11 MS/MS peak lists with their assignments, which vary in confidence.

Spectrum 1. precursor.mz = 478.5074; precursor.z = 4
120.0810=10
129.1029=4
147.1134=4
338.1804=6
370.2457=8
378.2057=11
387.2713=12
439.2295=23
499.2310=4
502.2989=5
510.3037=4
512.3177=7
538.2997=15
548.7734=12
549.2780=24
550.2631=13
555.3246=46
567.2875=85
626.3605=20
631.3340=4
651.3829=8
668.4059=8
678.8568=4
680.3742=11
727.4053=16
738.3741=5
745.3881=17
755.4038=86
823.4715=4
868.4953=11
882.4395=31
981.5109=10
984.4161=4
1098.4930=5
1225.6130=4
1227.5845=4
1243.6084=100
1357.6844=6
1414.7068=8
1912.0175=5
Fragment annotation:
147.1134  y1
502.2989  y5
631.3340  y6
745.3881  y7
882.4395  y8
981.5109  y9
548.7734  y10^2
1243.6084  y11
678.8568  y12^2
370.2457  b3
555.3246  b5
668.4059  b6
129.1029  y1-H2O
1225.6130  y11-H2O
538.2997  b5-NH3
651.3829  b6-NH3
499.2310  int(FDVH)
120.0810  imm F
Putative peptide: KIQQGLFDVHNEANGIK
Probability: 0.99
Explained intensity: 44%; Bond coverage: 10 of 16

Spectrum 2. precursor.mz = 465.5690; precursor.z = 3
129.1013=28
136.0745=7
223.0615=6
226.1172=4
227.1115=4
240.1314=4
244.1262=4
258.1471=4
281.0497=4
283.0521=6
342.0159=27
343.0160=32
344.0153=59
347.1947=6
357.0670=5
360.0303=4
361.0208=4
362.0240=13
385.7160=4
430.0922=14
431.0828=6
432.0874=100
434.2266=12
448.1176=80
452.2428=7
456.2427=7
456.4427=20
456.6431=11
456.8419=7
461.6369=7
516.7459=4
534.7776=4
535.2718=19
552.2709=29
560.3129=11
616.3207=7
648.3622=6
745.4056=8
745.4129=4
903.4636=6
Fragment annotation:
560.3129  y4
903.4636  y7
516.7459  y8^2
552.2709  y9^2
616.3207  y10^2
129.1013  y1-H2O
258.1471  y2-H2O
385.7160  y6-H2O^2
136.0745  imm Y
Putative peptide: YKAEDEVQREK
Probability: 0.90
Explained intensity: 17%; Bond coverage: 5 of 10

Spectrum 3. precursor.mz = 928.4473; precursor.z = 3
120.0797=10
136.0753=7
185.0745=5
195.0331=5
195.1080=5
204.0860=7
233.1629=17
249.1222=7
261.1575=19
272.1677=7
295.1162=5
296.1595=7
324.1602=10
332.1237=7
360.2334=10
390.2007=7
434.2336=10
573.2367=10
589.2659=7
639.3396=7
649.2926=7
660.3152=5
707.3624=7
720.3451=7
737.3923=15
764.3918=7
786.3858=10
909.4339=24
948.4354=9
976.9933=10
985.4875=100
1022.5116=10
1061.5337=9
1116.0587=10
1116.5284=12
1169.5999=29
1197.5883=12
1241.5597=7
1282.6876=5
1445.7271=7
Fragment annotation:
360.2334  y3
737.3923  y6
909.4339  y8
1022.5116  y9
1169.5999  y10
1282.6876  y11
1445.7271  y12
985.4875  y17^2
1116.0587  y20^2
1197.5883  y21^2
261.1575  b2
390.2007  b3
649.2926  b6-H2O
233.1629  a2
120.0797  imm F
136.0753  imm Y
Putative peptide: LFEYGGFPPESNYLFLGDYVDRGK
Probability: 0.90
Explained intensity: 61%; Bond coverage: 11 of 23

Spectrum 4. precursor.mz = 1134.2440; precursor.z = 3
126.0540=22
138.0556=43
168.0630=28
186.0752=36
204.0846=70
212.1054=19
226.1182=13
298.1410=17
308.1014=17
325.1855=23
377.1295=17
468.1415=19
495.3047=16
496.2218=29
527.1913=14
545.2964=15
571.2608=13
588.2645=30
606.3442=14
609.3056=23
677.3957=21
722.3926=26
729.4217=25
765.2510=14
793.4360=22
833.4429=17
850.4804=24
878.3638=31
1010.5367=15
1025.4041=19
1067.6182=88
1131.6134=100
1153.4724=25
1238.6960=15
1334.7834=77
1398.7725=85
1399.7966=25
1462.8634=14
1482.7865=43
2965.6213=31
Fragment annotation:
496.2218  y4
609.3056  y5
722.3926  y6
793.4360  y7
1131.6134  y10
1398.7725  y13
308.1014  b2
468.1415  b3
878.3638  b7
1025.4041  b8
1153.4724  b9
1334.7834  y13-CH4SO
298.1410  int(PEA)
Putative peptide: FC(+57.02)C(+57.02)PEALFQPNLLGLNQPGLPQLALLSM(+15.99)SR
Probability: 0.90
Explained intensity: 41%; Bond coverage: 11 of 29

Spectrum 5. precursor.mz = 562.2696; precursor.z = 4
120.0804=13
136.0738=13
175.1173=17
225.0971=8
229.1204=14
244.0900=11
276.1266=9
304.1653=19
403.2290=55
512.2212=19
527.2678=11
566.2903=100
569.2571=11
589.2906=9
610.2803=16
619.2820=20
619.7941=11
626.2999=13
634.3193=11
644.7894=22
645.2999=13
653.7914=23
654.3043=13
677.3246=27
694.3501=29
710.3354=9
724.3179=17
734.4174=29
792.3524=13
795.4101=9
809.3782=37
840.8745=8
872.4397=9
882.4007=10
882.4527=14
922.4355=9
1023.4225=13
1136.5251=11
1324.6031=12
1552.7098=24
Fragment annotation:
175.1173  y1
304.1653  y2
403.2290  y3
566.2903  y4
694.3501  y5
809.3782  y6
724.3179  b6
1023.4225  b9
512.2212  b9^2
1136.5251  b10
619.2820  b11^2
1324.6031  b12
1552.7098  b14
840.8745  b15^2
677.3246  y5-NH3
792.3524  y6-NH3
569.2571  b5-H2O
610.2803  b11-H2O^2
653.7914  b12-H2O^2
710.3354  b13-H2O^2
225.0971  int(SH)
244.0900  int(DQ)
120.0804  imm F
136.0738  imm Y
Putative peptide: FQSSHHPSDITSLDQYVER
Probability: 0.99
Explained intensity: 72%; Bond coverage: 11 of 18

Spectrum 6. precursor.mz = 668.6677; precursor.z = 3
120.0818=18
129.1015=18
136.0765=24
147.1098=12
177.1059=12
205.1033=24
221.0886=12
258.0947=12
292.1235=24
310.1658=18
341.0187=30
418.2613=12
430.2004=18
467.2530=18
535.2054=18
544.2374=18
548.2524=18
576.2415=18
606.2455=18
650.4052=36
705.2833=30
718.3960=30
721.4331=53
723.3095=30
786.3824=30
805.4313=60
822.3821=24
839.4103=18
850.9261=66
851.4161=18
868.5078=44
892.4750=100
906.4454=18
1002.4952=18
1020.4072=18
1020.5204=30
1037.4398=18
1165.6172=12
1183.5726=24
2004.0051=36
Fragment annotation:
650.4052  y5
721.4331  y6
868.5078  y7
786.3824  y13^2
850.9261  y14^2
1037.4398  b9
129.1015  y1-H2O
544.2374  b5-NH3
1020.4072  b9-NH3
177.1059  a2
2004.0051  prec
120.0818  imm F
Putative peptide: FGVEQDVDM(+15.99)VFASFIRK
Probability: 0.90
Explained intensity: 35%; Bond coverage: 6 of 16

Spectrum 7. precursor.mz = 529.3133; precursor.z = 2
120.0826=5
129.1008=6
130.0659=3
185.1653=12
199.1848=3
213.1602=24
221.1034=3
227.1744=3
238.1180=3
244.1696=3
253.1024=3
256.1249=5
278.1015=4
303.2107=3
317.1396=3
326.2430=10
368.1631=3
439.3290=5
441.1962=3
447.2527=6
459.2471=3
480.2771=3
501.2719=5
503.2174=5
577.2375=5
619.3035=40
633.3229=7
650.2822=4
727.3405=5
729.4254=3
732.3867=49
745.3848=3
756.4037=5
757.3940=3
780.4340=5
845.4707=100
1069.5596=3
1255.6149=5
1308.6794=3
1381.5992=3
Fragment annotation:
447.2527  y5
619.3035  y7
732.3867  y8
845.4707  y9
213.1602  b2
326.2430  b3
439.3290  b4
129.1008  y1-H2O
185.1653  a2
227.1744  int(II)
Putative peptide: VIILGDSGVGK
Probability: 0.70

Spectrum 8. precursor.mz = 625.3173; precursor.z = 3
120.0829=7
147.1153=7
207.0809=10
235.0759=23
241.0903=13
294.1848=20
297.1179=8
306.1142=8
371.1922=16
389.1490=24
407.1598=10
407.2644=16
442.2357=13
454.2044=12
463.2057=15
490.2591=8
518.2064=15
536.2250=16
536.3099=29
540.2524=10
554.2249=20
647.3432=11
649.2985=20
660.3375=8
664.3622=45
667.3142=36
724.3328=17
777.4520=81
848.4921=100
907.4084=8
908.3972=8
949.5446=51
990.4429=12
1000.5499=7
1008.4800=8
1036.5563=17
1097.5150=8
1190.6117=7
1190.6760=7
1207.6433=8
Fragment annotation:
147.1153  y1
294.1848  y2
407.2644  y3
536.3099  y4
664.3622  y5
777.4520  y6
848.4921  y7
949.5446  y8
1036.5563  y9
1207.6433  y11
235.0759  b2
306.1142  b3
407.1598  b4
554.2249  b5
667.3142  b6
724.3328  b7
1097.5150  b11
647.3432  y5-NH3
1190.6117  y11-NH3
389.1490  b4-H2O
536.2250  b5-H2O
649.2985  b6-H2O
660.3375  b7-CH4SO
907.4084  b9-H2O
908.3972  b9-NH3
207.0809  a2
371.1922  int(IQE)
120.0829  imm F
Putative peptide: M(+15.99)SATFIGNSTAIQELFK
Probability: 0.98
Explained intensity: 83%; Bond coverage: 15 of 16

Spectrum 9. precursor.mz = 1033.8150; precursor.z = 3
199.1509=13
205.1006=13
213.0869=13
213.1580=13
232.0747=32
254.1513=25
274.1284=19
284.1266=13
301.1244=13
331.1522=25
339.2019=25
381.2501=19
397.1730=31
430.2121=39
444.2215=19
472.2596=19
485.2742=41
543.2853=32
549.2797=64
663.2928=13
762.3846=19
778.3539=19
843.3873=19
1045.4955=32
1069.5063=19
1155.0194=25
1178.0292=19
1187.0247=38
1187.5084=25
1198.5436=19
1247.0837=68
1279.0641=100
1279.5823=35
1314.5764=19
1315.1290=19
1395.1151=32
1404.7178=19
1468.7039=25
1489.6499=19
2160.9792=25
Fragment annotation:
549.2797  y5
1069.5063  y9
1198.5436  y10
2160.9792  y19
1187.0247  y21^2
1279.0641  y23^2
1314.5764  y24^2
472.2596  b4
543.2853  b5
485.2742  y5-CH4SO
762.3846  y7-CH4SO
1178.0292  y21-H2O^2
1247.0837  y23-CH4SO^2
1395.1151  b26-NH3^2
284.1266  int(PDA)
397.1730  int(PSPD)
Putative peptide: VVIC(+57.02)APSPDAPMFVM(+15.99)GVNEKDYNPGTM(+15.99)K
Probability: 0.60
Alternative assignments: VVIC(+57.02)APSPDAPM(+15.99)FVMGVNEKDYNPGTM(+15.99)K (0.25)
Positional isomers that this scan does not fully resolve.

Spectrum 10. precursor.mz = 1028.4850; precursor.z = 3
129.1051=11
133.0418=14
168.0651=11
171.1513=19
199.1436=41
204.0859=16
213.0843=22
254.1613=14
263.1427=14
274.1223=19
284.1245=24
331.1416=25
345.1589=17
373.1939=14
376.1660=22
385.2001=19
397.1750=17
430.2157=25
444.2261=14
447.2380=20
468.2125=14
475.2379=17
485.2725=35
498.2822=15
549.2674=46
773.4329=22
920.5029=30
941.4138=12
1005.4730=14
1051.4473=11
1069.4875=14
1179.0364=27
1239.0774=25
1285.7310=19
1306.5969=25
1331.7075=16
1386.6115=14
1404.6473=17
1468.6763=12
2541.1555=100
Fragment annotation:
549.2674  y5
941.4138  y8
1069.4875  y9
1468.6763  y13
1179.0364  y21^2
2541.1555  y23
1306.5969  y24^2
1386.6115  y25^2
199.1436  b2
485.2725  y5-CH4SO
171.1513  a2
284.1245  int(PDA)
345.1589  int(IC(+57.02)A)
373.1939  int(VIC(+57.02))
397.1750  int(PSPD)
444.2261  int(VIC(+57.02)A)
468.2125  int(PSPDA)
475.2379  int(PMFV)
133.0418  imm C(cam)
Putative peptide: VVIC(+57.02)APSPDAPMFVMGVNEKDYNPGTM(+15.99)K
Probability: 0.90
Explained intensity: 55%; Bond coverage: 9 of 27

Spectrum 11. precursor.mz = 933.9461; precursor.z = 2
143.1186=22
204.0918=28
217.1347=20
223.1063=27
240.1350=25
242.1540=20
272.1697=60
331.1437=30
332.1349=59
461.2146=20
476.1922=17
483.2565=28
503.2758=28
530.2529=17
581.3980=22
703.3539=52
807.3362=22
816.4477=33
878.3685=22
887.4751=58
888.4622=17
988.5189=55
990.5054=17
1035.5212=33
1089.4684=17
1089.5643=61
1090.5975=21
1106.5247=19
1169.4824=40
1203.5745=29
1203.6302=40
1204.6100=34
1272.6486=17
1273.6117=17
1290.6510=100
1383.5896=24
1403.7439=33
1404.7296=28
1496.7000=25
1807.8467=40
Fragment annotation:
503.2758  y4
703.3539  y6
331.1437  b3
143.1186  a2
Putative peptide: AVC(+57.02)M(+15.99)LSNTTAVAEAWAR
Probability: 0.35
Alternative assignments: GLTVIDVYQAWC(+57.02)GPC(+57.02)K (0.25)
Another sequence also explains some of the peaks.

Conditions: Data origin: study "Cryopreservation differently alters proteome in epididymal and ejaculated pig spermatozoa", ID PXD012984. The biological source of the sample is Sus scrofa domesticus. The sample: material: spermatozoa. Protease for the digest: trypsin. The instrument was TripleTOF 5600.